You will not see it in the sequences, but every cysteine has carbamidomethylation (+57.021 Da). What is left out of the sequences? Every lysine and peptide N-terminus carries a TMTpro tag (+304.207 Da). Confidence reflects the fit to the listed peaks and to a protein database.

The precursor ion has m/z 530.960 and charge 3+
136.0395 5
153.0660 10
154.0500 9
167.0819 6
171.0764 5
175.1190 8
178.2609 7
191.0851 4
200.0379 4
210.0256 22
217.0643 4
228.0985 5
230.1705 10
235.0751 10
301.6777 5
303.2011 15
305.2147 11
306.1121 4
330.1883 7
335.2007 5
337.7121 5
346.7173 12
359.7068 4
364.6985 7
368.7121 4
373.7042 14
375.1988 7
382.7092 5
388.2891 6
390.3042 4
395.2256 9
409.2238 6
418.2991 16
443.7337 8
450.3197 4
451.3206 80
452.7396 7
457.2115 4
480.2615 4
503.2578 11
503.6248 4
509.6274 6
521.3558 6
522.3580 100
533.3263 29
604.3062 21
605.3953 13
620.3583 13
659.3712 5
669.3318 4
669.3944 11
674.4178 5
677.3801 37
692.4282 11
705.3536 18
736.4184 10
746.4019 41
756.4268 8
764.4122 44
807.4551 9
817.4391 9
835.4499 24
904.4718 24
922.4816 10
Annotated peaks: 451.3206 [y1 +K]; 522.3580 [y2 +A]; 669.3944 [y3 +M(+15.99)]; 335.2007 [y3++]; 756.4268 [y4 +S]; 418.2991 [b1 +L]; 533.3263 [b2 +D]; 620.3583 [b3 +S]; 677.3801 [b4 +G]; 764.4122 [b5 +S]; 835.4499 [b6 +A]; 922.4816 [b7 +S]; 605.3953 [y3-CH4SO]; 303.2011 [y3-CH4SO++]; 692.4282 [y4-CH4SO]; 659.3712 [b4-H2O]; 746.4019 [b5-H2O]; 817.4391 [b6-H2O]; 904.4718 [b7-H2O]; 390.3042 [a1]; 736.4184 [a5]; 807.4551 [a6]; 509.6274 [precursor-CH4SO+++]; 217.0643 [internal-SM(+15.99)-H2O]; 235.0751 [internal-SM(+15.99)]; 306.1121 [internal-ASM(+15.99)]; 305.2147 [tag ion]
Likeliest peptide: LDSGSASM(+15.99)AK [very high, 99%]
Modifications: oxidation on M8 | Molecular formula: C54[13C]14H117N13[15N]4O23S | Matched intensity: 66% | Cleavages seen: 9 of 9 | Protein match: Long-chain specific acyl-CoA dehydrogenase, mitochondrial (Acadl, P51174) | Location: 360-369 | Organism: Mus musculus | Precursor neutral mass: 1589.858 Da

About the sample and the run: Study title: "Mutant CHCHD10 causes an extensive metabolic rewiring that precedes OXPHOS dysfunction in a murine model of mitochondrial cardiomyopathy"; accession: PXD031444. This one is from Mus musculus. Sample details: material: heart. The digestion used trypsin. Acquisition: HCD on Orbitrap Fusion Lumos.